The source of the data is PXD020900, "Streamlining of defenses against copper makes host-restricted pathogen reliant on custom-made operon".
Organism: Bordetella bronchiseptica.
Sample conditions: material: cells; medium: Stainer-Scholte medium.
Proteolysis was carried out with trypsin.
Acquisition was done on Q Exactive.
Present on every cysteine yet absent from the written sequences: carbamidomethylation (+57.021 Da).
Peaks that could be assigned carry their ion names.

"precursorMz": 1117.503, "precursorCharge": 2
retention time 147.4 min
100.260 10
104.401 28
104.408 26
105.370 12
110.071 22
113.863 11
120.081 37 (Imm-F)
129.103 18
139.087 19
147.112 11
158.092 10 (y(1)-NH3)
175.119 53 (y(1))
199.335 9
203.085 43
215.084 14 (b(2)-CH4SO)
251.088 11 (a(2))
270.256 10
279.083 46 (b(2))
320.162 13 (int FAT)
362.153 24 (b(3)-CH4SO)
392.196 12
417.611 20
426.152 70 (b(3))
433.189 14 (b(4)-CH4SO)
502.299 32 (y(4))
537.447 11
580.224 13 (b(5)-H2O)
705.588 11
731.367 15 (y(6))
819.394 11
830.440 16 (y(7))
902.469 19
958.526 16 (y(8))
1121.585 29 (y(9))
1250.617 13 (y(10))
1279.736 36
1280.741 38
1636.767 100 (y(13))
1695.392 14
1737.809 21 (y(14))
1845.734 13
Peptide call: M(+15.99)MFATPCEEYKVNDVVER, probability 0.55; MM(+15.99)FATPCEEYKVNDVVER, probability 0.45
Too few site-determining ions to place the modification firmly.
Source protein: Citrate synthase (gltA, A0A0H3LSD2) | Residues: 205-222 | Species: Bordetella bronchiseptica | Measured neutral mass: 2232.991 Da